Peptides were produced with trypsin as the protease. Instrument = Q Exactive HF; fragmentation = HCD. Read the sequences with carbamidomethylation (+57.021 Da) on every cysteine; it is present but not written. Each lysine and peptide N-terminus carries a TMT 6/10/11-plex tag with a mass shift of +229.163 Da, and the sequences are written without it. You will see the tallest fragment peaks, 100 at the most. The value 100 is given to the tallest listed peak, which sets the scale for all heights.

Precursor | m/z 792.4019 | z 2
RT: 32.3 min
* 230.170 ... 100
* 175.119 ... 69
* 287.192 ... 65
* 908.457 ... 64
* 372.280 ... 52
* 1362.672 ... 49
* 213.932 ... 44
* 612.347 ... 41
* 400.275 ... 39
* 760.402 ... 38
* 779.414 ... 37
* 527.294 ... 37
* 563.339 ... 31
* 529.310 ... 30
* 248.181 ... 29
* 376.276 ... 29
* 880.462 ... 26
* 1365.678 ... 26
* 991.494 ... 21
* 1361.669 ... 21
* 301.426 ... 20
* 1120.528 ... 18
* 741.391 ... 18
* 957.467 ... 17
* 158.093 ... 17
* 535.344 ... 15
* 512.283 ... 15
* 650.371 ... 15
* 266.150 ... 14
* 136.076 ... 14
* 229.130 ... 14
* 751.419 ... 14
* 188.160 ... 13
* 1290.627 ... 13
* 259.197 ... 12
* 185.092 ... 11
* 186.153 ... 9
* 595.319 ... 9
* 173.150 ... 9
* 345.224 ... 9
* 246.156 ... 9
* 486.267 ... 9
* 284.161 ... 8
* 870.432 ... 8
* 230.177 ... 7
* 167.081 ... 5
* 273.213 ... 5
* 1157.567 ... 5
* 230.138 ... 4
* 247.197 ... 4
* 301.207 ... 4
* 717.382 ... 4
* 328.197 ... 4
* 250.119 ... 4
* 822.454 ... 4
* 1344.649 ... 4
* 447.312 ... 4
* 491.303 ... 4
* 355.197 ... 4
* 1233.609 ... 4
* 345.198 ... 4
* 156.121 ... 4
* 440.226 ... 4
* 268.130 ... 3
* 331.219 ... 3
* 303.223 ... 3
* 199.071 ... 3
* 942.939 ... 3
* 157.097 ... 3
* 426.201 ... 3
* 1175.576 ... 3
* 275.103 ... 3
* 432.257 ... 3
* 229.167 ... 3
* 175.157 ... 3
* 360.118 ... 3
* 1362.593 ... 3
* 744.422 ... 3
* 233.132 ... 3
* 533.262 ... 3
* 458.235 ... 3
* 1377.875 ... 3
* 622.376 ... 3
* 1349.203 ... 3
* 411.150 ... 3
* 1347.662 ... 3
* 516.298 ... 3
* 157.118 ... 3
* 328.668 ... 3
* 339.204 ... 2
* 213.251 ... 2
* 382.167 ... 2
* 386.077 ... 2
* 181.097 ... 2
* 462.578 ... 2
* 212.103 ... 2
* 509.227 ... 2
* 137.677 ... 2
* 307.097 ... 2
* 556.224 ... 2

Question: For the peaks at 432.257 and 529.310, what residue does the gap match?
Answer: A difference of 97.053 is observed; it matches proline (P), residue mass 97.053.

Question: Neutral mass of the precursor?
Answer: 1582.789 Da, found by subtracting 1.00728 from the m/z and multiplying the difference by 2.

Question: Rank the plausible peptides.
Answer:
* GIYSEEM(ox)PSVAR (confident)

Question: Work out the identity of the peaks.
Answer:
  136.076 immonium Y
  158.093 y1-NH3
  175.119 y1
  229.130 y2-NH3
  230.170 whole tag
  246.156 y2
  259.197 a1
  266.150 int PSV-H2O
  284.161 int PSV
  287.192 b1
  328.197 y3-NH3
  345.224 y3
  355.197 int PSVA
  372.280 a2
  400.275 b2
  432.257 y4
  512.283 y5-NH3
  529.310 y5
  535.344 a3
  563.339 b3
  612.347 y6-CH4SO
  622.376 a4
  650.371 b4
  741.391 y7-CH4SO
  751.419 a5
  760.402 prec-CH4SO^2+
  779.414 b5
  870.432 y8-CH4SO
  880.462 a6
  908.457 b6
  957.467 y9-CH4SO
  991.494 b7-CH4SO
  1120.528 y10-CH4SO
  1175.576 b9-CH4SO
  1233.609 y11-CH4SO

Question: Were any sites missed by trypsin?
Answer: None.

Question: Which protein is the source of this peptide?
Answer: UPF0606 protein KIAA1549 (Kiaa1549, Q68FD9), residues 1788 to 1799; number of other genes with the same peptide: 1.

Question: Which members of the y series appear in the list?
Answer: y1, y2, y3, y4 and y5.